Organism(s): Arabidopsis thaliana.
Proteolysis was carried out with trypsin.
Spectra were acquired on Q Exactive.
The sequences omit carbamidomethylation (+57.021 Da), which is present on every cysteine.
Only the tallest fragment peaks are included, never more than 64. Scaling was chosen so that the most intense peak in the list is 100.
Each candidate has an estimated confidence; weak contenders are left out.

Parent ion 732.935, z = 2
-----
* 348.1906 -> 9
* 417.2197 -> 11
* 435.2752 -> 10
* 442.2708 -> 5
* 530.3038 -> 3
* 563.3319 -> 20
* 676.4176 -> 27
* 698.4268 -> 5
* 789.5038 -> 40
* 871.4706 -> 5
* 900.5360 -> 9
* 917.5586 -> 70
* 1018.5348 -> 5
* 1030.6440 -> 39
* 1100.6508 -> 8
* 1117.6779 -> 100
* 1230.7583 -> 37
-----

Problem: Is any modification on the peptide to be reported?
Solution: No, none.

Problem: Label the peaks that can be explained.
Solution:
  435.2752 y3
  563.3319 y4
  676.4176 y5
  789.5038 y6
  917.5586 y7
  1030.6440 y8
  1117.6779 y9
  1230.7583 y10
  348.1906 b3
  900.5360 y7-17
  1100.6508 y9-17
  417.2197 b4-18
  530.3038 b5-18
  442.2708 int LSLQ

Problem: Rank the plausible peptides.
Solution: SFLSLQLLQFIR
Confidence: 0.99